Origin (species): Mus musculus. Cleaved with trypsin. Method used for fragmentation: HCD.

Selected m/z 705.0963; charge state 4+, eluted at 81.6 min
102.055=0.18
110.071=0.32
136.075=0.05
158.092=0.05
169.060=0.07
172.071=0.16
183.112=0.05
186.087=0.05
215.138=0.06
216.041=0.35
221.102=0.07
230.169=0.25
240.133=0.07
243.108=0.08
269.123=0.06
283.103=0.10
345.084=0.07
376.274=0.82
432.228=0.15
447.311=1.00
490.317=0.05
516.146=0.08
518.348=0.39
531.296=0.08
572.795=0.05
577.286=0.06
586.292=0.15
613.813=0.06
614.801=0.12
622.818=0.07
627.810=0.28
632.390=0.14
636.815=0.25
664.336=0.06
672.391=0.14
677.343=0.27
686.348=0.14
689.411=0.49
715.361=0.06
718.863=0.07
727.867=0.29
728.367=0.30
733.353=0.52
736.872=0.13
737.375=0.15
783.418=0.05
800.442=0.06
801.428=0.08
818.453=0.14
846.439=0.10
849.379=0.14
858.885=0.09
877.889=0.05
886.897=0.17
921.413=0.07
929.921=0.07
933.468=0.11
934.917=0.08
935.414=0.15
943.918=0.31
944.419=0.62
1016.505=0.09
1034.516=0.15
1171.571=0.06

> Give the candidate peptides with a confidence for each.
[+229.1629]-SDVSDISTHTVTY[+79.9663]GNIEGNAAK[+229.1629] (fairly high)

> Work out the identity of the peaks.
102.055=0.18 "imm(E)"
110.071=0.32 "imm(H)"
136.075=0.05 "imm(Y)"
158.092=0.05 "int(NA-CO)"
169.060=0.07 "unknown"
172.071=0.16 "int(GN)"
183.112=0.05 "unknown"
186.087=0.05 "int(NA)"
215.138=0.06 "unknown"
216.041=0.35 "imm(Y(ph))"
221.102=0.07 "unknown"
230.169=0.25 "intact tag"
240.133=0.07 "unknown"
243.108=0.08 "int(GNA)"
269.123=0.06 "unknown"
283.103=0.10 "unknown"
345.084=0.07 "int(TY[+79.9663])"
376.274=0.82 "y(1)"
432.228=0.15 "b(2)"
447.311=1.00 "y(2)"
490.317=0.05 "unknown"
516.146=0.08 "int(TY[+79.9663]GN)"
518.348=0.39 "y(3)"
531.296=0.08 "b(3)"
572.795=0.05 "unknown"
577.286=0.06 "b(9)-H2O^2"
586.292=0.15 "b(9)^2"
613.813=0.06 "unknown"
614.801=0.12 "unknown"
622.818=0.07 "unknown"
627.810=0.28 "b(10)-H2O^2"
632.390=0.14 "y(4)"
636.815=0.25 "b(10)^2"
664.336=0.06 "unknown"
672.391=0.14 "y(5)-NH3"
677.343=0.27 "b(11)-H2O^2"
686.348=0.14 "b(11)^2"
689.411=0.49 "y(5)"
715.361=0.06 "unknown"
718.863=0.07 "unknown"
727.867=0.29 "b(12)-H2O^2"
728.367=0.30 "b(12)-H2O^2 isotope"
733.353=0.52 "b(5)"
736.872=0.13 "b(12)^2"
737.375=0.15 "b(12)^2 isotope"
783.418=0.05 "unknown"
800.442=0.06 "y(6)-H2O"
801.428=0.08 "y(6)-NH3"
818.453=0.14 "y(6)"
846.439=0.10 "b(6)"
849.379=0.14 "b(13)-H2O^2"
858.885=0.09 "unknown"
877.889=0.05 "b(14)-H2O^2"
886.897=0.17 "b(14)^2"
921.413=0.07 "unknown"
929.921=0.07 "unknown"
933.468=0.11 "b(7)"
934.917=0.08 "b(15)-H2O^2"
935.414=0.15 "b(15)-H2O^2 isotope"
943.918=0.31 "b(15)^2"
944.419=0.62 "b(15)^2 isotope"
1016.505=0.09 "b(8)-H2O"
1034.516=0.15 "b(8)"
1171.571=0.06 "b(9)"